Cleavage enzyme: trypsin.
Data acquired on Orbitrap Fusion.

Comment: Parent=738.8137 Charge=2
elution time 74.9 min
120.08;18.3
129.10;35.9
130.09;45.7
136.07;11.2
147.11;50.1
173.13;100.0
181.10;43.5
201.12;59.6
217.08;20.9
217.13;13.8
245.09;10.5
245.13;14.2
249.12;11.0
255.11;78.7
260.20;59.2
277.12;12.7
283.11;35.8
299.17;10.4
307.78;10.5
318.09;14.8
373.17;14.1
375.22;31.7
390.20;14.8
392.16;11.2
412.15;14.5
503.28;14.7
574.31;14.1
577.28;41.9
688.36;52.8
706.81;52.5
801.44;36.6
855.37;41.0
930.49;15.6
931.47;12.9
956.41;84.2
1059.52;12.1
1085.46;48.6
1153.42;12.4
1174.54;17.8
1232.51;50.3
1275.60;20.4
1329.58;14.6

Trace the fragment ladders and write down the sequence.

Precursor (2+) at m/z 738.8137: neutral mass 1475.613 Da.

y series, reading in from the C-terminus, initial value water plus a proton (19.018):
y1 147.11: +128.09 = K
y2 260.20: +113.09 = L/I
y3 375.22: +115.02 = D
y5 577.28: +202.06 = tentatively A + M, or C + V, or D + S, order unknown
y7 855.37: +278.09 = tentatively D + Y, or F + M, or M + M(+15.99), order unknown
y8 956.41: +101.04 = T
y9 1085.46: +129.05 = E
y10 1232.51: +147.05 = F
y11 1329.58: +97.07 = P
Mass difference, last y ion to MH+: 147.04 = M(+15.99)

The b ladder begins at 1.007 (a proton) and is read from the N-terminus:
b2 245.09: +244.08 = tentatively D + E, or M(+15.99) + P, order unknown
b3 392.16: +147.07 = F

These singly charged ions give only part of the sequence: M(ox)PFET<gap 278.09><gap 202.06>DLK. L = Leu or Ile.

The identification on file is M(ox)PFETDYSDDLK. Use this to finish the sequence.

278.09 Da is DY, whose residues add up to 278.090.
202.06 Da is SD, whose residues add up to 202.059.
The peptide's calculated mass is 1475.613 Da.

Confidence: 99%
Peaks accounted for: 120.08 -> F immonium; 129.10 -> y(1)-18; 130.09 -> y(1)-17; 136.07 -> Y immonium; 147.11 -> y(1); 181.10 -> b(2)-64; 217.08 -> internal TD; 217.13 -> internal PF-28; 245.09 -> b(2); 245.13 -> internal PF; 249.12 -> internal FE-28; 260.20 -> y(2); 277.12 -> internal FE; 318.09 -> internal SDD; 375.22 -> y(3); 392.16 -> b(3); 577.28 -> y(5); 706.81 -> p-64^2; 855.37 -> y(7); 956.41 -> y(8); 1085.46 -> y(9); 1232.51 -> y(10); 1329.58 -> y(11)